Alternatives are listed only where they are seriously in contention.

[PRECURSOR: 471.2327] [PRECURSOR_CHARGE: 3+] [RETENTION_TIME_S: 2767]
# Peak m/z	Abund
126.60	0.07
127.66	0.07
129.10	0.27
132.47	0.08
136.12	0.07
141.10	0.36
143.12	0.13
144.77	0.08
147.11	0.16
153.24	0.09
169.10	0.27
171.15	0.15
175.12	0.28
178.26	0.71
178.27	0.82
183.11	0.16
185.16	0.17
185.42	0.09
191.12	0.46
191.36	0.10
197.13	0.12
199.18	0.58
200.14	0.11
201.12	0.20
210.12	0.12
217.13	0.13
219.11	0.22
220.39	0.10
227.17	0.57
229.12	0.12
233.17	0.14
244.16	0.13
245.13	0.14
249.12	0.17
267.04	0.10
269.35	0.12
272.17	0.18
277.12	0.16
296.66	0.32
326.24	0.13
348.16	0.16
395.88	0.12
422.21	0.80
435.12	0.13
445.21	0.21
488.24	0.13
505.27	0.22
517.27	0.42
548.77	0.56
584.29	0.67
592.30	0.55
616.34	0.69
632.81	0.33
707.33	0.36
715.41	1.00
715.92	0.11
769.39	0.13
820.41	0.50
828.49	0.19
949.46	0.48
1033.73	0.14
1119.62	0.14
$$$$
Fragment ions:
| m/z | ion |
|---|---|
| 505.27 | y4 |
| 592.30 | y5 +S |
| 296.66 | y5^2 |
| 707.33 | y6 +D |
| 820.41 | y7 +L |
| 949.46 | y8 +E |
| 548.77 | y9^2 +F |
| 584.29 | y10^2 +A |
| 632.81 | y11^2 +P |
| 422.21 | y11^3 |
| 245.13 | b2 +FP |
| 488.24 | y4-17 |
| 217.13 | a2 |
| 348.16 | AFE internal |
| 445.21 | PAFE internal |
Peptide call: FPAFELDSSKRD (99%)
PTMs: none
Calculated mass: 1410.6779 Da
Mass error: -1.2 ppm
Intensity explained: 34%
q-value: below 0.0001
Protein: LanC-like protein 2 (LANCL2, A0A096NW13)
Measured neutral mass: 1410.676 Da
Residues whose order the peaks leave open: S9-D12

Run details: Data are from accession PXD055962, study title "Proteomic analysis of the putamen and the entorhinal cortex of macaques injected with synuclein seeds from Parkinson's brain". Sample details: organism: Papio (baboon). The proteins had been digested by trypsin. Setup: Orbitrap Fusion Lumos, HCD.